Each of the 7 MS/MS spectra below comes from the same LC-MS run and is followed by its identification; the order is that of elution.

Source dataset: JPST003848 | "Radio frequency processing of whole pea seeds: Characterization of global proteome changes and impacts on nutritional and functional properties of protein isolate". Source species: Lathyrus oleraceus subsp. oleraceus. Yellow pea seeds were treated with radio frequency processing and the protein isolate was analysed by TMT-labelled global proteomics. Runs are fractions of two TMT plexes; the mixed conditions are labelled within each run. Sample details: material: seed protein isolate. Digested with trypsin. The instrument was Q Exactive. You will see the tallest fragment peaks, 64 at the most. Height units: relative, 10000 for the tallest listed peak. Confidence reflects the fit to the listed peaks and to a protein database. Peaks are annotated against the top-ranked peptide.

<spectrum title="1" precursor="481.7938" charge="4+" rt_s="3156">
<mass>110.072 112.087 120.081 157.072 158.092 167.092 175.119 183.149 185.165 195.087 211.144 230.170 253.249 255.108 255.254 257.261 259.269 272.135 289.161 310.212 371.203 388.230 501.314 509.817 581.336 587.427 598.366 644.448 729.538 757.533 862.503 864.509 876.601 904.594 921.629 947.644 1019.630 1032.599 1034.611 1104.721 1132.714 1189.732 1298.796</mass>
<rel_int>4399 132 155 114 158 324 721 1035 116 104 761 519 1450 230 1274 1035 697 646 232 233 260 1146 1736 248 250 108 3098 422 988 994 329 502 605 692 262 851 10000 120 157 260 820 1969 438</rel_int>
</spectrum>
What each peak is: 1019.63 is b5, 110.07 is immonium H, 598.37 is y5, 1189.73 is b7, 501.31 is y4, 388.23 is y3, 183.15 is internal PL-CO, 757.53 is b3, 729.54 is a3, 1132.71 is b6, 211.14 is internal PL, 175.12 is y1, 904.59 is b4, 272.14 is y2-NH3, 876.60 is a4, 230.17 is tag ion, 644.45 is b2, 167.09 is internal GH-CO, 371.20 is y3-NH3, 1104.72 is a6, 581.34 is y5-NH3, 310.21 is internal PLV, 289.16 is y2, 158.09 is y1-NH3, 120.08 is immonium F, 112.09 is immonium R-NH3, 587.43 is b1, 195.09 is internal GH
Plausible peptides:
1. (+229.16)-K(+229.16)GLFDLGHPLVNR	near certain
PTMs: a TMT 6/10/11-plex tag on the N-terminus and a TMT 6/10/11-plex tag on K1; Molecular formula: C83[13C]8H148N22[15N]2O21; Calculated monoisotopic mass: 1923.1460 Da; Mass error: +0.1 ppm; Share of listed intensity explained: 81%; Cleavages seen: 12 of 12

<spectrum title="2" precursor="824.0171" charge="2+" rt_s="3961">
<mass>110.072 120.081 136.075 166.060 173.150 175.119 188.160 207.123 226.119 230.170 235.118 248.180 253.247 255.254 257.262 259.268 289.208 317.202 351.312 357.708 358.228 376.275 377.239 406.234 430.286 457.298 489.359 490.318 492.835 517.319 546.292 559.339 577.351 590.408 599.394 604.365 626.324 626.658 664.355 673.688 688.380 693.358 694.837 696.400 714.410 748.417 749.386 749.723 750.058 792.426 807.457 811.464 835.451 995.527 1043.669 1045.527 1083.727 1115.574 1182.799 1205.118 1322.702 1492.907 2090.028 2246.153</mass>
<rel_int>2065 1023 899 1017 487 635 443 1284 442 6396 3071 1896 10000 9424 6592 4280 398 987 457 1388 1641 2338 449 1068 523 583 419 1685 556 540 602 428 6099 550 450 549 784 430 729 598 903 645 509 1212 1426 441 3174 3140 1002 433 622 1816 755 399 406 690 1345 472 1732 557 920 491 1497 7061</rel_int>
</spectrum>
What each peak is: 230.17 is tag ion, 376.28 is y1, 358.23 is b1, 120.08 is immonium F, 457.30 is b2, 590.41 is y3, 604.37 is b3, 748.42 is b5, 489.36 is y2, 1043.67 is y8
Plausible peptides:
1. (+229.16)-QVFSGPIVTLK(+229.16)	very likely
PTMs: a TMT 6/10/11-plex tag on the N-terminus and a TMT 6/10/11-plex tag on K11; Molecular formula: C72[13C]8H133N15[15N]2O19; Calculated monoisotopic mass: 1646.0173 Da; Mass error: +1.4 ppm; Share of listed intensity explained: 14%; Cleavages seen: 7 of 10

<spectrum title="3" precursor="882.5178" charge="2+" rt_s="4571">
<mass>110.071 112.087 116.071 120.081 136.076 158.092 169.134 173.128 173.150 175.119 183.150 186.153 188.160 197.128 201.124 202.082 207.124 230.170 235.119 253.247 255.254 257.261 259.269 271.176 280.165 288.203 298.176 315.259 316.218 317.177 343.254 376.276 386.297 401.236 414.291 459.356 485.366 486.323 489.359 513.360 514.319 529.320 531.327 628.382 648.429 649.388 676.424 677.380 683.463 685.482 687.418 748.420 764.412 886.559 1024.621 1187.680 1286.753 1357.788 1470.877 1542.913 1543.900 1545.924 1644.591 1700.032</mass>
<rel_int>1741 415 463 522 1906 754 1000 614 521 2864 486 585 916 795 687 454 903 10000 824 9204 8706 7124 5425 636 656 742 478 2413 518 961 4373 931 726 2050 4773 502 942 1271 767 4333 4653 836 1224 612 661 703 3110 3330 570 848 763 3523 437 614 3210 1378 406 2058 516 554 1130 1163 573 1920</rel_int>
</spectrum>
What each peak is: 230.17 is tag ion, 414.29 is b2, 343.25 is b1, 513.36 is b3, 1024.62 is y10-CH4SO, 676.42 is b4, 175.12 is y1, 315.26 is a1, 1357.79 is y13-CH4SO, 136.08 is immonium Y, 1187.68 is y11-CH4SO, 531.33 is y5, 485.37 is a3, 158.09 is y1-NH3, 288.20 is y2, 386.30 is a2, 648.43 is a4, 280.17 is internal PLS-H2O, 271.18 is y2-NH3, 886.56 is b6, 298.18 is internal PLS, 112.09 is immonium R-NH3, 1286.75 is y12-CH4SO
Plausible peptides:
1. (+229.16)-LAVYPLSLM(+15.99)GVSIR	near certain
PTMs: a TMT 6/10/11-plex tag on the N-terminus and oxidation on M9; Molecular formula: C78[13C]4H139N18[15N]O21S; Calculated monoisotopic mass: 1763.0218 Da; Mass error: -0.4 ppm; Share of listed intensity explained: 41%; Cleavages seen: 8 of 13

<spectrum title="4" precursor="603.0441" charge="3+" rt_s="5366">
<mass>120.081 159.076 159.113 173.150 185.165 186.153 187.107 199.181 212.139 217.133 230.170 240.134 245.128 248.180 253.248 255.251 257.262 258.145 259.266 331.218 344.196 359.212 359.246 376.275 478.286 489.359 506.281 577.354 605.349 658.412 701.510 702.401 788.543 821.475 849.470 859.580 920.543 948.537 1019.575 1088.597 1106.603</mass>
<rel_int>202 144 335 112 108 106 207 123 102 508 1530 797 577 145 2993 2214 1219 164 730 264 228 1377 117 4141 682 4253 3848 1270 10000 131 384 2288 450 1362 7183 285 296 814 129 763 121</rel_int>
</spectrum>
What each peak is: 605.35 is b3, 849.47 is b5, 489.36 is y2, 376.28 is y1, 506.28 is b2, 702.40 is b4, 230.17 is tag ion, 359.21 is b1, 821.48 is a5, 577.35 is a3, 948.54 is b6, 240.13 is internal VAS-H2O, 1088.60 is b8-H2O, 478.29 is a2, 245.13 is internal PF, 217.13 is internal PF-CO, 788.54 is y5, 701.51 is y4, 159.11 is internal SV-CO, 920.54 is a6, 859.58 is y6, 331.22 is a1, 344.20 is internal FVP, 187.11 is internal SV, 120.08 is immonium F, 258.15 is internal VAS, 159.08 is internal AS, 1019.58 is b7, 1106.60 is b8, 359.25 is y1-NH3
Plausible peptides:
1. (+229.16)-EFVPFVASVLIK(+229.16)	near certain
PTMs: a TMT 6/10/11-plex tag on the N-terminus and a TMT 6/10/11-plex tag on K12; Molecular formula: C83[13C]8H145N15[15N]2O20; Calculated monoisotopic mass: 1806.1061 Da; Mass error: +2.4 ppm; Share of listed intensity explained: 85%; Cleavages seen: 10 of 11

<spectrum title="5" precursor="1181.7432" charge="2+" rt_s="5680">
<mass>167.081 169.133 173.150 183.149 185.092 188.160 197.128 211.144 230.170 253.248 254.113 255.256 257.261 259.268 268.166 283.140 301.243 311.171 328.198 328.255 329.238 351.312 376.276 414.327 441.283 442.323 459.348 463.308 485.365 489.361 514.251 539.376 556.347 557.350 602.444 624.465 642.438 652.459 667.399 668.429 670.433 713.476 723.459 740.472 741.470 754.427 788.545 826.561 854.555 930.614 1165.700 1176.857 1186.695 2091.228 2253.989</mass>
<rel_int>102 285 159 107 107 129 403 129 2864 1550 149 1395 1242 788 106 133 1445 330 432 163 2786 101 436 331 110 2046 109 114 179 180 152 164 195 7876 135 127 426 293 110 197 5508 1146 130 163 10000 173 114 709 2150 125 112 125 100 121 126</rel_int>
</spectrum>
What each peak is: 230.17 is tag ion, 329.24 is b1, 442.32 is b2, 301.24 is a1, 376.28 is y1, 414.33 is a2, 652.46 is b4, 489.36 is y2, 539.38 is b3, 602.44 is y3, 624.47 is a4, 930.61 is y7, 788.55 is y5, 1165.70 is b9
Plausible peptides:
1. (+229.16)-VIPIPSSIEPAVAASVLLK(+229.16)	near certain
PTMs: a TMT 6/10/11-plex tag on the N-terminus and a TMT 6/10/11-plex tag on K19; Molecular formula: C105[13C]8H194N22[15N]2O29; Calculated monoisotopic mass: 2361.4653 Da; Mass error: +2.8 ppm; Share of listed intensity explained: 23%; Cleavages seen: 10 of 18

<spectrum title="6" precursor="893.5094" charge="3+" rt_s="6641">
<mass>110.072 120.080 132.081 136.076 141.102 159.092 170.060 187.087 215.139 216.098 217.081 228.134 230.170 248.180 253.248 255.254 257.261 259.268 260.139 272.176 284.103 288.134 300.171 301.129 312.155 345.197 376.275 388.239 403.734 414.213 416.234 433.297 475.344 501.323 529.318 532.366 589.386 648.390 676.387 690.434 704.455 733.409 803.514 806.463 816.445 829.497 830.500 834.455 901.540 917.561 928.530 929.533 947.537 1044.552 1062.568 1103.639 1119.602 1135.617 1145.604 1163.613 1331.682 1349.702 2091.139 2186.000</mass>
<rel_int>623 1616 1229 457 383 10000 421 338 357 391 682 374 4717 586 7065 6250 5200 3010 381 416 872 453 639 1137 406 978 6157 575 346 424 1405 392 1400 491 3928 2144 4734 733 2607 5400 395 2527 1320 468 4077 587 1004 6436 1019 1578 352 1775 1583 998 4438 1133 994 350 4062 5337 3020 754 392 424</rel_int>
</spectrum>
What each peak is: 159.09 is immonium W, 834.46 is b6, 376.28 is y1, 690.43 is y5, 1163.61 is b9, 589.39 is y4, 230.17 is tag ion, 1062.57 is b8, 816.45 is b6-H2O, 1145.60 is b9-H2O, 529.32 is b3, 1331.68 is b10-H2O, 676.39 is b4, 733.41 is b5, 532.37 is y3, 929.53 is b7-H2O, 120.08 is immonium F, 947.54 is b7, 917.56 is y7, 416.23 is b2, 475.34 is y2, 803.51 is y6, 301.13 is internal WN, 1103.64 is y8, 1044.55 is b8-H2O, 345.20 is b1, 1349.70 is b10, 648.39 is a4, 217.08 is internal DT, 300.17 is internal WL, 388.24 is a2, 501.32 is a3, 806.46 is a6, 288.13 is internal TW, 414.21 is internal IWN, 272.18 is internal WL-CO, 216.10 is internal TGG, 260.14 is internal TW-CO, 228.13 is internal NL, 215.14 is internal TI, 1135.62 is a9
Plausible peptides:
1. (+229.16)-DALFGTIDTWLIWNLTGGVK(+229.16)	near certain
PTMs: a TMT 6/10/11-plex tag on the N-terminus and a TMT 6/10/11-plex tag on K20; Molecular formula: C121[13C]8H198N26[15N]2O33; Calculated monoisotopic mass: 2677.4885 Da; Mass error: +6.7 ppm; Share of listed intensity explained: 74%; Cleavages seen: 18 of 19

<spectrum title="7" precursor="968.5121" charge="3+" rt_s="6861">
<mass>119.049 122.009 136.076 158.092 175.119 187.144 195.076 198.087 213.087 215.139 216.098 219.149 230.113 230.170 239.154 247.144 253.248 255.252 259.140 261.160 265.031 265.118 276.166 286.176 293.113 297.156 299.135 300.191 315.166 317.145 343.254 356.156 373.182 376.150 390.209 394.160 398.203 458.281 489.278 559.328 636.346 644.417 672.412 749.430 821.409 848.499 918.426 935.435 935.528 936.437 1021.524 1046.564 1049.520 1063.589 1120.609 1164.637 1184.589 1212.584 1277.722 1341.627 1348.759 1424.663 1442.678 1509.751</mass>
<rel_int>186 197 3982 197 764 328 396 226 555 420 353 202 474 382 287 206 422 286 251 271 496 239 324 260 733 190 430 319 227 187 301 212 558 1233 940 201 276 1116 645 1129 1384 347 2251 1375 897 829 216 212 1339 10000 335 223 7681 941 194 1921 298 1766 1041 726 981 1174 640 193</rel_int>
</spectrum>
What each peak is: 936.44 is b6, 1049.52 is b7, 136.08 is immonium Y, 672.41 is b4, 1164.64 is y10, 1212.58 is b8, 636.35 is y5, 749.43 is y6, 935.53 is y8, 376.15 is internal YET-H2O, 1424.66 is b10-H2O, 559.33 is b3, 458.28 is b2, 1277.72 is y11, 1348.76 is y12, 1063.59 is y9, 390.21 is y3, 821.41 is b5, 848.50 is y7, 175.12 is y1, 293.11 is internal YE, 1341.63 is b9, 489.28 is y4, 1442.68 is b10, 373.18 is y3-NH3, 265.03 is internal C[+45.9877]D, 230.11 is internal TQ, 299.14 is internal TQS-H2O, 215.14 is internal TL, 230.17 is tag ion, 216.10 is internal QS, 644.42 is a4, 1021.52 is a7, 187.14 is internal TL-CO, 276.17 is y2, 300.19 is internal SVI, 343.25 is b1, 1184.59 is a8, 261.16 is internal IF, 286.18 is internal TLA, 259.14 is y2-NH3, 265.12 is internal YE-CO, 315.17 is internal QSV, 198.09 is internal QS-H2O, 1046.56 is y9-NH3, 918.43 is b6-H2O, 247.14 is internal FV, 219.15 is internal FV-CO, 394.16 is internal YET, 158.09 is y1-NH3, 297.16 is internal QSV-H2O, 317.15 is internal TQS
Plausible peptides:
1. [+229.1629]-LDTLC[+45.9877]DLYETLAITQSVIFVNTR	very likely